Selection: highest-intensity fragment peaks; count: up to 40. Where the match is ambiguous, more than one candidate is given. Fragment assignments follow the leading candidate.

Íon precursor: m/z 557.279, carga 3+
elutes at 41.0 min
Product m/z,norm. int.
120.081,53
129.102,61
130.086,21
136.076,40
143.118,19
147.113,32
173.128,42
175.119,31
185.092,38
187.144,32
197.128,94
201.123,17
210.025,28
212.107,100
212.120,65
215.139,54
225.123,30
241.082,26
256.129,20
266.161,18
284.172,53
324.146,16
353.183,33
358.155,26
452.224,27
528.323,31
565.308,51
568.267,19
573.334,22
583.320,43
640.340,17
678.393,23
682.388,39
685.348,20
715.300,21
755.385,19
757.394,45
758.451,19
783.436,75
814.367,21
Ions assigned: 147.113 [y1] | 284.172 [y2] | 583.320 [y5] | 682.388 [y6] | 783.436 [y7] | 129.102 [y1-H2O] | 130.086 [y1-NH3] | 266.161 [y2-H2O] | 565.308 [y5-H2O] | 225.123 [b2-H2O] | 215.139 [a2]
Best hit: ELQ[Deamidated]EESGLTVDALHK, 0.60; alternatively ELQEESGLTVDALHK via the M+1 peak, 0.30
Either deamidation, or the instrument picked a heavier isotope.
Source protein: Oxidized purine nucleoside triphosphate hydrolase (NUDT1, P36639)

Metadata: Sampled organism(s): Homo sapiens. Conditions of this sample: strain: primary adipose-derived stem cells; medium: StemPro E8 serum- and albumin-free medium; time: 24 h preconditioning; method: nanoUPLC C18 reversed phase, Q Exactive Plus, positive mode, label-free. Proteins were proteolysed with trypsin. Peptide fragmentation: HCD.